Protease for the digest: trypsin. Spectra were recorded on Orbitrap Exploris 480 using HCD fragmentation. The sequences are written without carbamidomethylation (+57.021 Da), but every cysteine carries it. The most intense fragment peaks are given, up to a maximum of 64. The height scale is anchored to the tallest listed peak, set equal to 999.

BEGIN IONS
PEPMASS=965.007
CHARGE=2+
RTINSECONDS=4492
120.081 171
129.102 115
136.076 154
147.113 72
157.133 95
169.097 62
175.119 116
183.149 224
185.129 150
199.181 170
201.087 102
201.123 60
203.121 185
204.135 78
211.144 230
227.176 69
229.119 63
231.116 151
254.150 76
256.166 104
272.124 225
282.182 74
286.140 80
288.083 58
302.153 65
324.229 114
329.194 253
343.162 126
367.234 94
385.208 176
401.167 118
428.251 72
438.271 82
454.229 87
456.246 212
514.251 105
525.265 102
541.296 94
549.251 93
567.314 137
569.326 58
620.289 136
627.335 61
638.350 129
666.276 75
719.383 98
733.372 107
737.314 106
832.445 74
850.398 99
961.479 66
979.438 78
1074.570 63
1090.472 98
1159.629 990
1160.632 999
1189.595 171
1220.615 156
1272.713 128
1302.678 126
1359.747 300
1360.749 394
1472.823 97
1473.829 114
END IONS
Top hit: LLDDGLIDLEVIASEEGK
Match confidence: very likely, 90%
Modifications: none; Formula: C84H141N19O32; Monoisotopic mass: 1927.9990 Da; Explained intensity: 16%; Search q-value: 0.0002; Termini: one end was not made by the enzyme; Residues the ladder does not order: D3-G5, S14-E16
Peak assignments: y11 at 1189.595, a2 at 199.181, y6 at 620.289, y12 at 1302.678, y1-H2O at 129.102, y7 at 733.372, b5 at 514.251, y5 at 549.251, y2 at 204.135, y8 at 832.445, y1 at 147.113, b2 at 227.176, y9 at 961.479, y10 at 1074.570, b6 at 627.335